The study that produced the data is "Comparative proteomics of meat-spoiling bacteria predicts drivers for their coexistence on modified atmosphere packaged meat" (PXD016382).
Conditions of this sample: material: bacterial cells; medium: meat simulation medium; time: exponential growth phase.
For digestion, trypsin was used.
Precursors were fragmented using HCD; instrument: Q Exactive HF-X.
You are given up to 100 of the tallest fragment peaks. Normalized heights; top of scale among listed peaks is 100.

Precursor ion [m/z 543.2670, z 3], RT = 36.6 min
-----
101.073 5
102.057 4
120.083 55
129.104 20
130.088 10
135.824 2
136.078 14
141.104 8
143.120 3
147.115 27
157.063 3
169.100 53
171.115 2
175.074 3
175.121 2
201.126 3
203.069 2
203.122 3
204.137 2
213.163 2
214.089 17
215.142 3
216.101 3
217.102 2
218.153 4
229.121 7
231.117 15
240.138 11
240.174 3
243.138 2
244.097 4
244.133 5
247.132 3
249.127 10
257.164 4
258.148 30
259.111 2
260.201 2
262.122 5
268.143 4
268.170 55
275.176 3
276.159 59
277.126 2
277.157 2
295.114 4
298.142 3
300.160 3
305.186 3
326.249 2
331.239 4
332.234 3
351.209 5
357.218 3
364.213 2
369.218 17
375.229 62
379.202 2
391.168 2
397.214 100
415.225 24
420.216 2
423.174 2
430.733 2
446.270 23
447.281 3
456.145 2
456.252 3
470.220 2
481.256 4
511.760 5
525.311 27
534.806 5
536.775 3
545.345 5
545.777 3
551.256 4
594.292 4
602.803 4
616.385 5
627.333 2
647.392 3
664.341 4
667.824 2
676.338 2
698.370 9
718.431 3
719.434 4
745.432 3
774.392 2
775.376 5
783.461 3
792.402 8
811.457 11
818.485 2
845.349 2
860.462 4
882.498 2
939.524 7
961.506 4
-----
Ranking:
* EFFNETDEAVNK[Carbamidomethyl]K	moderate, 75%
Measured neutral mass: 1626.779 Da
Matched peaks:
a1 102.057
imm F 120.083
y1-H2O 129.104
y1-NH3 130.088
y1 147.115
a2 249.127
b2-H2O 259.111
b2 277.126
y2 332.234
y6-H2O++ 364.213
y7++ 430.733
y8++ 481.256
y9-H2O++ 536.775
y4 545.345
y9++ 545.777
y10-NH3++ 594.292
y10++ 602.803
y5 616.385
y11-NH3++ 667.824
y11++ 676.338
y6 745.432
y7 860.462
y8 961.506